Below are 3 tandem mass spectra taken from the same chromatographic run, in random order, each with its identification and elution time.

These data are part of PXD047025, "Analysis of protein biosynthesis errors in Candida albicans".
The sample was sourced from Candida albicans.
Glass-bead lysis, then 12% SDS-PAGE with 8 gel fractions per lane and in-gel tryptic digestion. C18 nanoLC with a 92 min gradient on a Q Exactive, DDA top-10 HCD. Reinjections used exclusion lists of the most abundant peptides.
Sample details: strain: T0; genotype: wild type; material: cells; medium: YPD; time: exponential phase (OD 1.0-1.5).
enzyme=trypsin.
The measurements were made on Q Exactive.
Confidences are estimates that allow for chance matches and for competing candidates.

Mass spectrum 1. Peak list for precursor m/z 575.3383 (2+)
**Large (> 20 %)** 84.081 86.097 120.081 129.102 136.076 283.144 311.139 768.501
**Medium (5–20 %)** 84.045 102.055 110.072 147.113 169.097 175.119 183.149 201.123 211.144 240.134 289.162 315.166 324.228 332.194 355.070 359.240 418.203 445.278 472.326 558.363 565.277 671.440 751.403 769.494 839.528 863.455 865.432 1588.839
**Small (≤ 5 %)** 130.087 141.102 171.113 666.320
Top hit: YFAPLIINAK
Estimated probability: 99%
Not ruled out: none found
Interpreted peaks:
84.081 → K-NH3 immonium
86.097 → L/I immonium
120.081 → F immonium
129.102 → y1-H2O
130.087 → y1-NH3
136.076 → Y immonium
141.102 → internal AP-CO
147.113 → y1
169.097 → internal AP
183.149 → internal PL-CO
201.123 → y2-NH3
211.144 → internal PL
283.144 → a2
311.139 → b2
315.166 → y3-NH3
324.228 → internal PLI
332.194 → y3
445.278 → y4
558.363 → y5
671.440 → y6
768.501 → y7
RT (min): 56.2

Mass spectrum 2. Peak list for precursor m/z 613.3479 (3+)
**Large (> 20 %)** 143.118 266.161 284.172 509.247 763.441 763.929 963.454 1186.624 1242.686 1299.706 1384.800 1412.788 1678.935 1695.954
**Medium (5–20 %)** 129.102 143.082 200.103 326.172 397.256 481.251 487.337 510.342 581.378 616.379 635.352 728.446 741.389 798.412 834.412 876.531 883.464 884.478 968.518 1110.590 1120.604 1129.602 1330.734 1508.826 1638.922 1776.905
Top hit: AAGLADRLDLNFALIHK
Estimated probability: 99%
Not ruled out: none found
Interpreted peaks:
129.102 → y1-H2O
143.082 → b2
200.103 → b3
266.161 → y2-H2O
284.172 → y2
397.256 → y3
510.342 → y4
581.378 → y5
728.446 → y6
883.464 → b9
1110.590 → b11
1508.826 → y13-NH3
1638.922 → y14
1678.935 → y15-NH3
1695.954 → y15
Further peaks fit a co-eluting peptide: HSGNIPLDEIFEIARK, 3+, precursor 613.66. Ions: y4 487.337, b5 509.247, y5 616.379, b8 834.412, y7 876.531, b9 963.454, y9 1120.604, y11 1330.734
RT (min): 61.8

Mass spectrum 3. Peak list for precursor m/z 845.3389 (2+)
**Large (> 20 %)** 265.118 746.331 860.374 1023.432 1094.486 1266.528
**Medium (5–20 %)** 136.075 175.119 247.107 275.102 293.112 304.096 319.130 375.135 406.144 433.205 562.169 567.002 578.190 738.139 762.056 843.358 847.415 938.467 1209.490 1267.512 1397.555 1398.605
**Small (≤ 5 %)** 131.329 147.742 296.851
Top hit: EYMGDAYNPTDEER
Estimated probability: 99%
Not ruled out: none found
Interpreted peaks:
136.075 → Y immonium
175.119 → y1
265.118 → a2
275.102 → b2-H2O
293.112 → b2
304.096 → internal MGD
375.135 → internal MGDA
406.144 → b3-H2O
433.205 → y3
578.190 → b5-H2O
746.331 → y6
843.358 → y7-NH3
860.374 → y7
1023.432 → y8
1094.486 → y9
1209.490 → y10
1266.528 → y11
1397.555 → y12
RT (min): 36.6